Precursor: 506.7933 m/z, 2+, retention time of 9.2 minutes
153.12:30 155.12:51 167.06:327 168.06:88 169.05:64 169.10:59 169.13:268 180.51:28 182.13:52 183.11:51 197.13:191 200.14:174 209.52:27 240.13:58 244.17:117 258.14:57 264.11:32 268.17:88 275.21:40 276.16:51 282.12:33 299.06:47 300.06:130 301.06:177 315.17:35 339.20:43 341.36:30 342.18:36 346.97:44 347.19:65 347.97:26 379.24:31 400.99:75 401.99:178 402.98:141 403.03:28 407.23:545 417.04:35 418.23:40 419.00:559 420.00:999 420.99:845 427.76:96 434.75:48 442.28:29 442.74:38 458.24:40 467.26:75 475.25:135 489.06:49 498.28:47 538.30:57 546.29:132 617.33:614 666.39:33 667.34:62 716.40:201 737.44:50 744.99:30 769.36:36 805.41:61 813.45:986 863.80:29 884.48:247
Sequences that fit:
1. KAPVAAGAAEK, very high
Mods: none | Calculated mass: 1011.5713 Da | Error: +0.7 ppm | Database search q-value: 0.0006 | Protein: Histone H2B (H2b, A2IBL2) | Protein positions: 18-28 | Specificity: one end was not made by the enzyme | Residues the ladder does not order: E10-K11
Explained peaks:
ion	m/z
y2	276.16
y3	347.19
y4	418.23
y5	475.25
y6	546.29
y7	617.33
y8	716.40
y9	813.45
y9 2+	407.23
y10	884.48
y10 2+	442.74
b2	200.14
y2-H2O	258.14
b2-H2O	182.13
b2-NH3	183.11
b4-NH3	379.24
prec-NH3 2+	498.28
int. APV	268.17
int. APVA	339.20
int. PVAAGA	467.26

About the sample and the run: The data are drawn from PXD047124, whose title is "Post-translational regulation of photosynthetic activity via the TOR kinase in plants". The specimen is from Nicotiana benthamiana. Digestion protease: trypsin. Instrument: Q Exactive; fragmentation: HCD.